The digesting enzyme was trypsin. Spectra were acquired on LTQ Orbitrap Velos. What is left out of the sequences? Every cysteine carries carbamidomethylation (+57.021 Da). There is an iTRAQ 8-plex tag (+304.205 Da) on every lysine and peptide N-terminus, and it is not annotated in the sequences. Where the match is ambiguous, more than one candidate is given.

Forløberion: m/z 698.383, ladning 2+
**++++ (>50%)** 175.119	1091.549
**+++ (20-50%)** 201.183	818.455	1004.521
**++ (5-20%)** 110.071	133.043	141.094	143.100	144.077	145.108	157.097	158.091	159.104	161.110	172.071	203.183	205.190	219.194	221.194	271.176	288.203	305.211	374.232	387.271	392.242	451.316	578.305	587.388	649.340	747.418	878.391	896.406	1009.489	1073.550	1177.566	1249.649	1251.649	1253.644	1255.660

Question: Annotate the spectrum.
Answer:
y1 +R	175.119
y2 +L	288.203
y3 +V	387.271
y5 +SI	587.388
y6 +C	747.418
y7 +A	818.455
y9 +GE	1004.521
b1 +S	392.242
b3 +GE	578.305
b4 +A	649.340
b6 +CS	896.406
b7 +I	1009.489
y1-NH3	158.091
y2-NH3	271.176
b6-H2O	878.391
C(cam) immonium	133.043
intact tag	305.211

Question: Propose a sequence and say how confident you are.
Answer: SGEACSIVLR
Confidence: secure

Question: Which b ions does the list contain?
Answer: b1, b3, b4, b6 and b7.

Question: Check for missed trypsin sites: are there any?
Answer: No.

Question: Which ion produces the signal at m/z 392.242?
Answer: m/z 392.242 represents b1, namely the first residue (S), charge 1+.

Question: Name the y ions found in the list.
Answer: y1, y2, y3, y5, y6, y7 and y9.